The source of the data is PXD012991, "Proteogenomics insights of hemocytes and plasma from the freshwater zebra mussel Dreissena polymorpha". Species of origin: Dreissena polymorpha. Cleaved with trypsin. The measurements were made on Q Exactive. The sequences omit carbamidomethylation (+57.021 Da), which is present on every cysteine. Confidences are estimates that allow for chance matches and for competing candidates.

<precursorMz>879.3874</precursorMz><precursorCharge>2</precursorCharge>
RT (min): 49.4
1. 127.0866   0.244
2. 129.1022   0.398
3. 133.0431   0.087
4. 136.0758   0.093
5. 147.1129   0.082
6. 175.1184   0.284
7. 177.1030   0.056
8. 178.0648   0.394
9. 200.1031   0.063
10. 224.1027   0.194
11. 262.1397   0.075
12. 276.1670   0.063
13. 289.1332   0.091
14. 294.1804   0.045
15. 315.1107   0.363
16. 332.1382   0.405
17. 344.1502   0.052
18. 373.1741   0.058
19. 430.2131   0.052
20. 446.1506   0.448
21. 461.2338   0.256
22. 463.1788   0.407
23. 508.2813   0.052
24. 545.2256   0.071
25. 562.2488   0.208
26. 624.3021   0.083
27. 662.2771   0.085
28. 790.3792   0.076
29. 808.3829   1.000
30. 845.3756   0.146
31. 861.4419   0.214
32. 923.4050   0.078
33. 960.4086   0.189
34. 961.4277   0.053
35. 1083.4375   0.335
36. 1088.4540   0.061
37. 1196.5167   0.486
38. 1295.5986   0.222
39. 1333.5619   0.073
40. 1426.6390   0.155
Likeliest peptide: CK[+43.0058]MVICDPSYAQDK
Chance of being right: 0.85
Alternatives: [+43.0058]-CKMVICDPSYAQDK (confidence 0.05)
Same sequence; the site is what is uncertain.
Modified residues: carbamylation on K2; Intensity explained: 71%; Cleavages seen: 10 of 13; Taxon: Dreissena polymorpha; Neutral mass: 1756.760 Da
Ion assignments, assuming the first: 808.3829 is y7, 1196.5167 is y10, 446.1506 is b3-NH3, 463.1788 is b3, 332.1382 is b2, 129.1022 is y1-H2O, 315.1107 is b2-NH3, 1083.4375 is y9, 461.2338 is y4, 1295.5986 is y11, 562.2488 is b4, 1426.6390 is y12, 136.0758 is immonium Y, 133.0431 is a1, 662.2771 is PSYAQD internal, 624.3021 is y5, 147.1129 is y1, 923.4050 is y8, 790.3792 is y7-H2O, 262.1397 is y2, 545.2256 is b4-NH3, 200.1031 is AQ internal, 373.1741 is y3-NH3